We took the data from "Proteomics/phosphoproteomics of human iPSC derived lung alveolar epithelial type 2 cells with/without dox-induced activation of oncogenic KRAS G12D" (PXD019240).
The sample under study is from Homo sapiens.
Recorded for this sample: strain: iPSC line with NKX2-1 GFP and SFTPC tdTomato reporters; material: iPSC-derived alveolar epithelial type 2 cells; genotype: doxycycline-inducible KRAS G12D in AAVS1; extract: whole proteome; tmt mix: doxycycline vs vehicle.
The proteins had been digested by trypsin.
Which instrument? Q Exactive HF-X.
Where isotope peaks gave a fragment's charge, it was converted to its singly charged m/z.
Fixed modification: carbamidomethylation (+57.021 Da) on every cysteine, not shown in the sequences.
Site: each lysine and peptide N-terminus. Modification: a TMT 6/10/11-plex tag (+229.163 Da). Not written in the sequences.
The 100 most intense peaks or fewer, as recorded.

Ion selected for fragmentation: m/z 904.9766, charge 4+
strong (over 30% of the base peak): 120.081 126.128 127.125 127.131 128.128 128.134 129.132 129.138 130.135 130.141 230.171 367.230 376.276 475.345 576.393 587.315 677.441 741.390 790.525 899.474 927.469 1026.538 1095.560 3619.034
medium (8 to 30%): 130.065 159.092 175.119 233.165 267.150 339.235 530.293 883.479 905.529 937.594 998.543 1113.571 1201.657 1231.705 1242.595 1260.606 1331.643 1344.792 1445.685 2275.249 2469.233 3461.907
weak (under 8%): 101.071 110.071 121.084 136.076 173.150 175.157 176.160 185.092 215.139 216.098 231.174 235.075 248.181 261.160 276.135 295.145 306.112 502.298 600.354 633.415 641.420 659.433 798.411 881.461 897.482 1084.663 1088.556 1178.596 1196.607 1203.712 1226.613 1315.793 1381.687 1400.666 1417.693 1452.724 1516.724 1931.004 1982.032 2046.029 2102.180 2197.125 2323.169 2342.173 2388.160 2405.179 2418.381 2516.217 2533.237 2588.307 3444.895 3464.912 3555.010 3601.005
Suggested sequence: HYGPGWVSM(ox)ANAGKDTNGSQFFITTVK
P(correct): 0.99
Mods: oxidation on M9 | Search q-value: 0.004 | Protein match: Peptidyl-prolyl cis-trans isomerase B (PPIB, P23284) | Order taken from the database: P4-G5, G13-K14, T16-S19
Assignments: 376.276 (y1), 475.345 (y2), 576.393 (y3), 677.441 (y4), 790.525 (y5), 937.594 (y6), 1084.663 (y7), 897.482 (y21+++), 367.230 (b1), 530.293 (b2), 587.315 (b3), 741.390 (b5), 927.469 (b6), 1026.538 (b7), 1113.571 (b8), 1260.606 (b9), 1331.643 (b10), 1445.685 (b11), 1516.724 (b12), 1931.004 (b14), 2046.029 (b15), 2405.179 (b19), 2533.237 (b20), 659.433 (y4-H2O), 1095.560 (b8-H2O), 1196.607 (b9-CH4SO), 1242.595 (b9-H2O), 1381.687 (b11-CH4SO), 1452.724 (b12-CH4SO), 1982.032 (b15-CH4SO), 2197.125 (b17-CH4SO), 2469.233 (b20-CH4SO), 2516.217 (b20-NH3), 502.298 (a2), 899.474 (a6), 998.543 (a7), 1417.693 (a11), 215.139 (IT internal), 216.098 (TN internal), 233.165 (FI-CO internal), 235.075 (SM(ox) internal), 261.160 (FI internal), 267.150 (FF-CO internal), 276.135 (QF internal), 295.145 (FF internal), 306.112 (SM(ox)A internal), 101.071 (Q immonium), 110.071 (H immonium), 120.081 (F immonium), 136.076 (Y immonium), 159.092 (W immonium), 230.171 (cleaved tag), 126.128 (tag reporter), 127.125 (tag reporter), 127.131 (tag reporter), 128.128 (tag reporter), 128.134 (tag reporter), 129.132 (tag reporter), 129.138 (tag reporter), 130.135 (tag reporter), 130.141 (tag reporter), 121.084 (F immonium isotope), 231.174 (cleaved tag isotope)